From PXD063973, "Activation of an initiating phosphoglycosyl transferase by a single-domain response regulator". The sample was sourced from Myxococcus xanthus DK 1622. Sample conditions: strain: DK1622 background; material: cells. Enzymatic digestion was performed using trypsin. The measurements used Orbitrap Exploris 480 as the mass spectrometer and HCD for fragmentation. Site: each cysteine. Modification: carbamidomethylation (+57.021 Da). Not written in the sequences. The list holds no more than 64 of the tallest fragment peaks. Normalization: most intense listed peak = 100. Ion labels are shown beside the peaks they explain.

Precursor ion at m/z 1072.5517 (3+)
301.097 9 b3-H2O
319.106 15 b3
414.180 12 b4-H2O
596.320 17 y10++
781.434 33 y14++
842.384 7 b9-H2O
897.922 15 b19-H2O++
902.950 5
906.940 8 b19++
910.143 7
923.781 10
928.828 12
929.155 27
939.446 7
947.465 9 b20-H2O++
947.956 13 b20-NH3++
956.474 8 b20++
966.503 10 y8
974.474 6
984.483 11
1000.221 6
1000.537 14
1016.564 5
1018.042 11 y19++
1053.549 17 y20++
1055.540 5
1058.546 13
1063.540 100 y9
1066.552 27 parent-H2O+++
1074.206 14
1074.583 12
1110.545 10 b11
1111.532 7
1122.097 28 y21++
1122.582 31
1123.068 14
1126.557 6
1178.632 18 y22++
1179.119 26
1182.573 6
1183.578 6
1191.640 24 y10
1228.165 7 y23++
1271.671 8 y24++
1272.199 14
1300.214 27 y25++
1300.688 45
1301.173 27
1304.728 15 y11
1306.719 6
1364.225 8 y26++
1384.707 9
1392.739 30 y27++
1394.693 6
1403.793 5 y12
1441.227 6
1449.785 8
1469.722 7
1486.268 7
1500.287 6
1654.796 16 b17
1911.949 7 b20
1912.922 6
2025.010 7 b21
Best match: GCTIGQGSVLHASTVADGTVIKPYSVLEEAR
Confidence in the match: 99%
Precursor mass error: +1.3 ppm
Explained intensity: 57%
Bond coverage: 16 of 30
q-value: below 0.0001
Protein: Bifunctional protein GlmU (glmU, Q1DCI1)
Protein positions: 292-322
Species: Myxococcus xanthus
Neutral mass: 3214.633 Da